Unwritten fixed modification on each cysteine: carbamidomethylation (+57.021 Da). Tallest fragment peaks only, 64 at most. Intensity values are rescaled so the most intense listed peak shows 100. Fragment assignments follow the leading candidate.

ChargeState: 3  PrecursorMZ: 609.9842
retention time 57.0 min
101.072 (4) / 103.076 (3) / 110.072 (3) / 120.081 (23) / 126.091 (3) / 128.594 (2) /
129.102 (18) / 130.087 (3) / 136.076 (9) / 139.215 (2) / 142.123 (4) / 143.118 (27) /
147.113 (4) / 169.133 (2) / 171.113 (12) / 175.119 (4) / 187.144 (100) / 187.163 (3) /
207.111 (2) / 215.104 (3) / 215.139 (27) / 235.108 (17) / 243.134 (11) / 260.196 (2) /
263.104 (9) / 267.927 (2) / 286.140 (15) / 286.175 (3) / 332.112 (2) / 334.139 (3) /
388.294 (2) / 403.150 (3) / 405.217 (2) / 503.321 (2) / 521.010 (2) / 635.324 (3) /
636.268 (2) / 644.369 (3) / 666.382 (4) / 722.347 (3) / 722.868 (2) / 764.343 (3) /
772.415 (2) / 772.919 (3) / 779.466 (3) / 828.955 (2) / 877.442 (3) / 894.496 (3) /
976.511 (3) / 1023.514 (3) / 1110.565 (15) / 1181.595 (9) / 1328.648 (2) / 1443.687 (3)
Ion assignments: a2 at 187.144, b2 at 215.139, internal AV-CO at 143.118, imm F at 120.081, y1-H2O at 129.102, internal DF-CO at 235.108, internal AVD at 286.140, y9 at 1110.565, internal AV at 171.113, imm Y at 136.076, internal DF at 263.104, y10 at 1181.595, y5 at 666.382, y1 at 147.113, y7 at 894.496, y12 at 1443.687, b3 at 286.175, y6 at 779.466, internal VD at 215.104, internal DFA at 334.139, y1-NH3 at 130.087, y12++ at 722.347, y11 at 1328.648, y4 at 503.321, y2 at 260.196, y3 at 388.294
Hits: {"TIAVDFASEDIYDKIK": "99%"}
Modified residues: none; Monoisotopic mass: 1826.9302 Da; Precursor error: +0.3 ppm; Cleavages seen: 13 of 15; Residues whose order the peaks leave open: T1-I2, S8-E9

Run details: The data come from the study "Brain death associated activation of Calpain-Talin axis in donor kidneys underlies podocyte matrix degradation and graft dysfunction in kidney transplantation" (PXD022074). Taxonomy: Homo sapiens. Recorded for this sample: run type: fraction series; material: kidney cortex biopsy, pooled; fraction: gel slice 17. The proteins were cleaved with trypsin. Recorded on Q Exactive HF.